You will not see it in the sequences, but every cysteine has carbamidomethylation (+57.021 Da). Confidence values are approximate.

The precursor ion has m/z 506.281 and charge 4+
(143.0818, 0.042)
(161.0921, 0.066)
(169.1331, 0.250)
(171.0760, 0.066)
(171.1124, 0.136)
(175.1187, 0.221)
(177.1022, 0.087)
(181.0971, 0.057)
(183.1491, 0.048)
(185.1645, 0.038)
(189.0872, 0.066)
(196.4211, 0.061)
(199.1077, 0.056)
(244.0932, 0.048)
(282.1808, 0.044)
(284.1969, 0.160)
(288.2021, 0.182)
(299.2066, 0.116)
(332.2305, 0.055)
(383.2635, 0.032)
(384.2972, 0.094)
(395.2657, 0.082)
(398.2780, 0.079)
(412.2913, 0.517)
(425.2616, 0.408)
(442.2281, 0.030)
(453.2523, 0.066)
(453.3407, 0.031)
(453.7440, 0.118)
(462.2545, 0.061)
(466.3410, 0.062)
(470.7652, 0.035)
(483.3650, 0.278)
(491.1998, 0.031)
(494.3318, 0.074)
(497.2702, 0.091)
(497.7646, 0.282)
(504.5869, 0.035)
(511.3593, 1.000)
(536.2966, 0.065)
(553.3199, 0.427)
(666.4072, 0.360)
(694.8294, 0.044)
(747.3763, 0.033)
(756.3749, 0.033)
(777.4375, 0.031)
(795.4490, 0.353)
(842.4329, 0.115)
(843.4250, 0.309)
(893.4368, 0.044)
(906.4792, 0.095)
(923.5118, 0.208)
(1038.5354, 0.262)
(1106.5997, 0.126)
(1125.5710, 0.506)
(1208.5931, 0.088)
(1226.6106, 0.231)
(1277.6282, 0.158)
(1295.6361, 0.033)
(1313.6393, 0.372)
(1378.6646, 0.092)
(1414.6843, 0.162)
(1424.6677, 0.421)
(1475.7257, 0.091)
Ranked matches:
  KGLLVPTSTSDQELQHLR - confident, 99%
Modifications: none
Monoisotopic mass: 2021.0906 Da
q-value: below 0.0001
Protein: Eukaryotic translation initiation factor 6 (spd3, A0A8S8ZJT0)
Location: 68-85
Neutral mass: 2021.095 Da
Order not shown by the fragments: K1-L3
Ions assigned:
161.0921: int. TS-CO
171.0760: int. TS-H2O
171.1124: int. GL
175.1187: y1
181.0971: int. PT-H2O
189.0872: int. TS
199.1077: int. PT
244.0932: int. DQ
282.1808: b3-NH3
284.1969: int. GLL
288.2021: y2
299.2066: b3
383.2635: int. GLLV
384.2972: a4
395.2657: b4-NH3
412.2913: b4
425.2616: y3
453.2523: y7-H2O^2
453.7440: y7-NH3^2
462.2545: y7^2
483.3650: a5
494.3318: b5-NH3
504.5869: y13^3
511.3593: b5
536.2966: y4-NH3
553.3199: y4
666.4072: y5
747.3763: y13-H2O^2
756.3749: y13^2
777.4375: y6-H2O
795.4490: y6
906.4792: y7-NH3
923.5118: y7
1038.5354: y8
1125.5710: y9
1208.5931: y10-H2O
1226.6106: y10
1295.6361: y11-H2O
1313.6393: y11
1414.6843: y12

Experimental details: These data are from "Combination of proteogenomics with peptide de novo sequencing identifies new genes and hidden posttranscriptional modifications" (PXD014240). Sample: Sordaria macrospora. Proteins were subjected to digestion with trypsin.